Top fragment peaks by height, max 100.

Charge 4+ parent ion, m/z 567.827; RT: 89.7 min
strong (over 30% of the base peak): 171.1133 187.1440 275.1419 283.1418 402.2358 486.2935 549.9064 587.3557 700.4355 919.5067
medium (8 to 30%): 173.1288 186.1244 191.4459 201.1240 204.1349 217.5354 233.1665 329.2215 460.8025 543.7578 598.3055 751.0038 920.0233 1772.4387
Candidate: LGLFNAEFHLLEALIGKPTGK
Estimated probability: 0.90
Modified residues: none; Calculated mass: 2267.2678 Da; Cleavages seen: 6 of 20; Precursor neutral mass: 2267.279 Da; Order not fixed by the main ion series: L1-G2, L3-F4, N5-L14, G16-K17, P18-T19, G20-K21
Peak identities: 171.1133 is b(2), 186.1244 is y(2)-18, 204.1349 is y(2), 402.2358 is y(4), 587.3557 is y(6), 700.4355 is y(7), 919.5067 is y(17)^2+

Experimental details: Cleaved with trypsin. Fragmented by HCD.